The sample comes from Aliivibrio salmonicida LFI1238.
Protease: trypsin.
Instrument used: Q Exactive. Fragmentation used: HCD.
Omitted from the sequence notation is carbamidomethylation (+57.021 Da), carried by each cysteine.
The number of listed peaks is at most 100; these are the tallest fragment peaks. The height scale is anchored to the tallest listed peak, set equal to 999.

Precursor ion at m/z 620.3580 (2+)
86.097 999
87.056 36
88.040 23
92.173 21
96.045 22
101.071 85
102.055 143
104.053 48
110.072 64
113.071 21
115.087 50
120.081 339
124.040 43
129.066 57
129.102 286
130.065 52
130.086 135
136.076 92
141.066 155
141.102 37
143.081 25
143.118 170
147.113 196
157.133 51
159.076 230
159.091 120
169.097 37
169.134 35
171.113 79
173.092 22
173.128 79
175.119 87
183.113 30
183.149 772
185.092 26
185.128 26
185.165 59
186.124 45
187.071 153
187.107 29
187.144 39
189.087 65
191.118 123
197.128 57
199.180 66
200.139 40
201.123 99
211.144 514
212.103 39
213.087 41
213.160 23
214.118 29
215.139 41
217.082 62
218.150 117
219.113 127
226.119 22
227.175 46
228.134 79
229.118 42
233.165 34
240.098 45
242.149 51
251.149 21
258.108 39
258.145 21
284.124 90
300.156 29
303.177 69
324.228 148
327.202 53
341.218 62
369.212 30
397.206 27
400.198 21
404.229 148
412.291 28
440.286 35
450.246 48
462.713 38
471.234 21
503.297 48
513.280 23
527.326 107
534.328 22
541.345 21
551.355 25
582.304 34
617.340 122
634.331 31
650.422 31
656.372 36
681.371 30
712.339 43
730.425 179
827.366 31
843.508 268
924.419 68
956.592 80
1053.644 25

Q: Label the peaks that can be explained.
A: {"L/I immonium": 86.097, "y1-H2O+": 129.102, "y7+": 843.508, "a2+": 159.076, "y1+": 147.113, "y6+": 730.425, "b2+": 187.071, "internal PLL": 324.228, "y3+": 404.229, "E immonium": 102.055, "y1-NH3+": 130.086, "y5+": 617.340, "W immonium": 159.091, "y2+": 218.150, "y9++": 527.326, "y2-NH3+": 201.123, "b3+": 284.124, "y8+": 956.592, "internal LLN": 341.218, "internal LNV": 327.202, "y4+": 503.297, "y2-H2O+": 200.139, "N immonium": 87.056, "internal LLNV": 440.286, "internal PLLLNV": 650.422, "a4+": 369.212, "b4+": 397.206, "y9+": 1053.644, "internal PLLLN": 551.355, "internal LNVW": 513.280, "internal NVWA": 471.234, "internal NVW": 400.198}

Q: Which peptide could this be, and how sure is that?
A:
  GEPLLLNVWAK (99%)
Likely co-fragmented peptide: AFVPDFDGFAR, charge 2, m/z 621.30; its peaks: y1+ 175.119, b2+ 219.113, y4+ 450.246, y6+ 712.339, y7+ 827.366, y8+ 924.419